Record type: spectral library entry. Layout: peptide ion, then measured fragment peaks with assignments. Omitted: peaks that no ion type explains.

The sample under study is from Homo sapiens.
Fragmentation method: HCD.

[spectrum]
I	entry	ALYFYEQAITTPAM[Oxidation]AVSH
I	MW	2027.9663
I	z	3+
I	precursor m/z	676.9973
pic 728.340 / 100 y7;
pic 136.076 / 63 imm(Y);
pic 157.134 / 58 a2;
pic 930.435 / 39 y9;
pic 185.129 / 34 b2;
pic 348.192 / 34 b3;
pic 364.674 / 30 y7²⁺;
pic 283.144 / 28 internal-YF-CO;
pic 829.387 / 26 y8;
pic 986.463 / 26 b8;
pic 664.340 / 25 y7-CH4SO;
pic 311.138 / 24 internal-YF;
pic 156.077 / 15 y1;
pic 243.109 / 14 y2;
pic 486.238 / 14 internal-PAM[Oxidation]AV;
pic 915.425 / 14 b7;
pic 560.249 / 12 y5;
pic 421.171 / 10 internal-YEQ;
pic 631.283 / 10 y6;
pic 492.210 / 10 internal-YEQA;
pic 467.267 / 9 a4;
pic 120.081 / 8 imm(F);
pic 866.434 / 8 y9-CH4SO;
pic 495.260 / 8 b4;
pic 387.172 / 8 internal-PAM[Oxidation]A;
pic 1043.515 / 7 y10;
pic 293.112 / 7 internal-YE;
pic 573.272 / 7 internal-PAM[Oxidation]AVS;
pic 316.132 / 7 internal-PAM[Oxidation];
pic 415.195 / 7 y8²⁺;
pic 110.072 / 6 imm(H);
pic 413.216 / 6 y4;
pic 658.324 / 6 b5;
pic 225.098 / 6 y2-H2O;
pic 342.178 / 6 y3;
pic 765.390 / 5 y8-CH4SO;
pic 787.366 / 5 b6;
pic 185.093 / 5 internal-TT-H2O;
pic 169.097 / 5 internal-PA;
pic 203.102 / 5 internal-TT;
pic 474.204 / 5 internal-YFY
How sure: 99%

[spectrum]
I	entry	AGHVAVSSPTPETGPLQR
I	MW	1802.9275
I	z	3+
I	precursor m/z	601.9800
pic 897.479 / 100 y8;
pic 449.243 / 71 y8²⁺;
pic 671.384 / 62 y6;
pic 513.315 / 37 y4;
pic 535.299 / 35 b6;
pic 709.362 / 32 b8;
pic 691.351 / 31 b8-H2O;
pic 570.337 / 30 y5;
pic 436.230 / 29 b5;
pic 440.238 / 25 y8-H2O²⁺;
pic 199.108 / 23 internal-PT;
pic 800.426 / 23 y7;
pic 227.103 / 23 internal-PE;
pic 266.125 / 22 b3;
pic 365.193 / 21 b4;
pic 171.113 / 15 internal-VA;
pic 907.462 / 15 b10;
pic 175.119 / 10 y1;
pic 622.332 / 10 b7;
pic 595.981 / 9 p-H2O³⁺;
pic 889.457 / 9 b10-H2O;
pic 110.072 / 9 imm(H);
pic 328.150 / 8 internal-TPE;
pic 539.289 / 8 y10-H2O²⁺;
pic 879.468 / 7 y8-H2O;
pic 303.178 / 5 y2;
pic 181.098 / 5 internal-PT-H2O;
pic 507.308 / 5 a6;
pic 782.419 / 5 y7-H2O;
pic 604.319 / 5 b7-H2O;
pic 337.199 / 5 a4;
pic 1077.569 / 4 y10-H2O;
pic 681.366 / 4 a8;
pic 257.160 / 4 y4²⁺;
pic 408.236 / 4 a5;
pic 454.737 / 4 b10²⁺ iso1;
pic 998.526 / 4 y9;
pic 454.235 / 4 b10²⁺;
pic 788.404 / 3 b9-H2O
How sure: 90%

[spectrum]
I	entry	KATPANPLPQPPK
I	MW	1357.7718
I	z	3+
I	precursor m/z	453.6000
pic 341.219 / 100 y3;
pic 583.320 / 73 b6;
pic 566.334 / 49 y5;
pic 226.119 / 15 internal-PQ;
pic 244.166 / 15 y2;
pic 469.277 / 13 b5;
pic 183.150 / 12 internal-PL-CO;
pic 147.113 / 7 y1;
pic 292.163 / 7 b6²⁺;
pic 129.103 / 7 y1-H2O;
pic 283.141 / 6 internal-PAN;
pic 301.187 / 5 b3;
pic 776.470 / 5 y7;
pic 565.311 / 4 b6-H2O;
pic 323.208 / 4 y3-H2O;
pic 198.124 / 4 internal-PQ-CO;
pic 451.267 / 4 b5-H2O;
pic 130.087 / 3 y1-NH3;
pic 211.144 / 3 internal-PL;
pic 340.690 / 3 b7²⁺;
pic 323.173 / 2 internal-PQP;
pic 226.155 / 2 y2-H2O;
pic 200.140 / 2 b2;
pic 235.142 / 2 b5²⁺;
pic 283.668 / 2 y5²⁺;
pic 384.188 / 2 internal-TPAN;
pic 398.244 / 1 b4;
pic 679.418 / 1 y6
How sure: 99%